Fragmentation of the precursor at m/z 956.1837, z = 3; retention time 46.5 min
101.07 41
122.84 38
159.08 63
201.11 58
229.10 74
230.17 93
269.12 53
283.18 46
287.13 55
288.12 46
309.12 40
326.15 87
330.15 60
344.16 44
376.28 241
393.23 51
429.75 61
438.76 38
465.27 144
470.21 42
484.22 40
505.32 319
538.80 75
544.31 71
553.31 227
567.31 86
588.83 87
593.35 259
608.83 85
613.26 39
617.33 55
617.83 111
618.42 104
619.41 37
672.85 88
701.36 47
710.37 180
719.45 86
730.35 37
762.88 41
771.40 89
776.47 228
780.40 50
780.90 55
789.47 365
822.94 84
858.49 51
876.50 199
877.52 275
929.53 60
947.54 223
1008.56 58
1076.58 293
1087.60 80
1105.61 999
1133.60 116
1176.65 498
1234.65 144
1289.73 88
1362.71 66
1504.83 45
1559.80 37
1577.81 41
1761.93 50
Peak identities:
376.28	y1
505.32	y2
719.45	y4
776.47	y5
877.52	y6
1008.56	y7
1105.61	y8
553.31	y8++
1176.65	y9
588.83	y9++
1289.73	y10
1504.83	y13
393.23	b1
593.35	b3
789.47	b5
876.50	b6
947.54	b7
1076.58	b8
1133.60	b9
1234.65	b10
1362.71	b11
1577.81	b14
1761.93	b16
1087.60	y8-H2O
544.31	y8-H2O++
858.49	b6-H2O
929.53	b7-H2O
1559.80	b14-H2O
159.08	int(SA)
201.11	int(PM-CO)
229.10	int(PM)
269.12	int(GTQ-H2O)
287.13	int(GTQ)
288.12	int(SAE)
330.15	int(PMT)
344.16	int(GTQG)
101.07	Q immonium
230.17	whole tag
Rank 1: (tmt)-YLSPVSAEGTQGGTIAPMTGTIEK(tmt)
Confidence in the match: confident
Close rivals: none
Calculated monoisotopic mass: 2865.5200 Da | Error: +3.2 ppm | Intensity explained: 76% | Backbone bonds with an ion: 18 of 23 | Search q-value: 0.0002 | Source protein: Methylcrotonoyl-CoA carboxylase subunit alpha, mitochondrial (Mccc1, Q5I0C3) | Residues: 632-655 | Taxon: Rattus norvegicus | Precursor neutral mass: 2865.529 Da

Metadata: The sample was sourced from Rattus norvegicus. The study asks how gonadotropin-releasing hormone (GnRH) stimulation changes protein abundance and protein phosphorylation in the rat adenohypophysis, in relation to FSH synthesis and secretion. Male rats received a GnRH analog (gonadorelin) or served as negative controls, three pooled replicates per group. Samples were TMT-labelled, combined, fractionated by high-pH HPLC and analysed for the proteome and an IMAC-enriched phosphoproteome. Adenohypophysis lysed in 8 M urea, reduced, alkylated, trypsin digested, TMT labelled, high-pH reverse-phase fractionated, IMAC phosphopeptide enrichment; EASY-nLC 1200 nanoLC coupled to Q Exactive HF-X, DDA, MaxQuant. Recorded for this sample: material: adenohypophysis; multiplexed conditions: negative control and GnRH (gonadorelin) treated. Cleavage enzyme: trypsin. MS2 fragmentation method: HCD.